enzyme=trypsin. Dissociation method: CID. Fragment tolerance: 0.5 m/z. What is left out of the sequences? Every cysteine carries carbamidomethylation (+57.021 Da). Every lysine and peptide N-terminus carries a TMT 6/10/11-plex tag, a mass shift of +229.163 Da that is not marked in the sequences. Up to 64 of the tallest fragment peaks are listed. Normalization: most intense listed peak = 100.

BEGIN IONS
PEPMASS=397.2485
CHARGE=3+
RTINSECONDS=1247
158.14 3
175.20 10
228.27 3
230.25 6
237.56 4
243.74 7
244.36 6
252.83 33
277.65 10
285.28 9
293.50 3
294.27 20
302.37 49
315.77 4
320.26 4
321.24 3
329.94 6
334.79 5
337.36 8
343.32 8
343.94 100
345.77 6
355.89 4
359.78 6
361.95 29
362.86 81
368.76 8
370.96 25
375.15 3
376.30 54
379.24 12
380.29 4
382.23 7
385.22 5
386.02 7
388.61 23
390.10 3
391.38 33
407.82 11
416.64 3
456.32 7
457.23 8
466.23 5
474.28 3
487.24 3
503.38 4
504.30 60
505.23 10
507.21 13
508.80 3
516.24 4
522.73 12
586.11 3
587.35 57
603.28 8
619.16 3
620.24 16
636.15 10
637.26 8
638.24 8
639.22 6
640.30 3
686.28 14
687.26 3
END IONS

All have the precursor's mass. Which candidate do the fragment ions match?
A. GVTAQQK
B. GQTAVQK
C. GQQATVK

Result: B, GQTAVQK. Matching the b and y ions to the spectrum gives 6 for A, 10 for B and 2 for C.

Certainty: 98%
Matched peaks: y1 +K (376.30), y2 +Q (504.30), y2^2+ (252.83), y3 +V (603.28), y3^2+ (302.37), y5^2+ +TA (388.61), b3 +GQT (516.24), b4 +A (587.35), b4^2+ (294.27), b5 +V (686.28), b5^2+ (343.94), b6^2+ +Q (407.82), y5-18^2+ (379.24), b4-18^2+ (285.28), prec-18^3+ (391.38), y2 iso1 (505.23), b5 iso1 (687.26)